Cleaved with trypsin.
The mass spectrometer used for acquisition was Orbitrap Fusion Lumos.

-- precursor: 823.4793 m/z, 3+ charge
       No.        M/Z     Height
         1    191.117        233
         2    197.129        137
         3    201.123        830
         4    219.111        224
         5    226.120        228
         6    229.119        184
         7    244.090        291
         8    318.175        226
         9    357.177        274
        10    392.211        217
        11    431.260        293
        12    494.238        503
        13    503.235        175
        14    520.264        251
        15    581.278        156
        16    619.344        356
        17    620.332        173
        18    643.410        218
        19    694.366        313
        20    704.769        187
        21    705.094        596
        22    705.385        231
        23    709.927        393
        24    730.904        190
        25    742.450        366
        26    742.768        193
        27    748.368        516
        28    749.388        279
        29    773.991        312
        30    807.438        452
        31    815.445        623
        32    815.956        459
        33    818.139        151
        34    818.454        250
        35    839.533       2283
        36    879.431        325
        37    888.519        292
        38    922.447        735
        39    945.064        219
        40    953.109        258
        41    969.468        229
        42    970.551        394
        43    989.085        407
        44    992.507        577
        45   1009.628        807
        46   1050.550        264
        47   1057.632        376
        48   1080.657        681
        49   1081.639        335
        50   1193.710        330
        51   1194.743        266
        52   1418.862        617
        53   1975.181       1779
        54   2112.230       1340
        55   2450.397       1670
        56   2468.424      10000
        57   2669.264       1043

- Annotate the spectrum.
  y3 +GNK at 318.175; y4 +L at 431.260; y6 +LV at 643.410; y8 +PV at 839.533; y10 +GI at 1009.628; y11 +A at 1080.657; y14 +PQL at 1418.862; y14²⁺ at 709.927; y15²⁺ +K at 773.991; y19 at 1975.181; y20 +H at 2112.230; y21³⁺ +L at 742.450; b2 +NE at 244.090; b3 +L at 357.177; b4 +H at 494.238; b5 +S at 581.278; b7 +LL at 807.438; b8 +D at 922.447; b9 +K at 1050.550; b15²⁺ at 815.445

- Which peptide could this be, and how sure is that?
  NELHSLLDKPQLAGIPVLVLGNK
Conf.: 99%